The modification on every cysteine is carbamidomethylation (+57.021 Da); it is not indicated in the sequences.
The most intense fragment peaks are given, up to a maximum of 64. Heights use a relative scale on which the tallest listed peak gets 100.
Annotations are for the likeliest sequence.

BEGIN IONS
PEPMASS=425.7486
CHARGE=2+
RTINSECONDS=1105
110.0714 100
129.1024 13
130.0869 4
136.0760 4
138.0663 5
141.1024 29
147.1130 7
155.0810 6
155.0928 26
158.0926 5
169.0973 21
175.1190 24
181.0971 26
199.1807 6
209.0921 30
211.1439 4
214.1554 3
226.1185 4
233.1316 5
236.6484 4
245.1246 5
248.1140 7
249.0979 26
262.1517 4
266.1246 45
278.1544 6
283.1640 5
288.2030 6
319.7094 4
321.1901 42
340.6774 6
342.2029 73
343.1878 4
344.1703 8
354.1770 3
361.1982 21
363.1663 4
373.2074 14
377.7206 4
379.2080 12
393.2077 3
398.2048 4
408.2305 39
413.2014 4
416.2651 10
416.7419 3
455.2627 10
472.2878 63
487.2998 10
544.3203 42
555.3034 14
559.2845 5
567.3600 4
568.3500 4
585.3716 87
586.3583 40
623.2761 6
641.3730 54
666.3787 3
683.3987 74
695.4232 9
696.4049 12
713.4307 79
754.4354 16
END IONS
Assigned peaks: Imm-H (110.0714), y1-NH3 (158.0926), y1 (175.1190), int(LP) (211.1439), y4++ (236.6484), y2-NH3 (245.1246), b2-H2O (248.1140), b2-NH3 (249.0979), y2 (262.1517), b2 (266.1246), b3-H2O (361.1982), b3 (379.2080), precursor-H2O++ (416.7419), y4-NH3 (455.2627), y4 (472.2878), y5-H2O (567.3600), y5-NH3 (568.3500), y5 (585.3716), y6-H2O (695.4232), y6-NH3 (696.4049), y6 (713.4307)
Peptide matches:
1. HQLPLSR: very strong, 99%
Modified residues: none
Elemental formula: C37H63N13O10
Intensity explained: 43%
Bond coverage: 5 of 6

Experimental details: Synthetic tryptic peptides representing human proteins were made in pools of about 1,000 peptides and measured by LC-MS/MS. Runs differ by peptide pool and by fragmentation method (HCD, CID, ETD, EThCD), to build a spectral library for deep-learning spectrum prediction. Peptides were fragmented with HCD and the spectra were recorded on Orbitrap Fusion ETD. Origin: chemical peptide synthesis.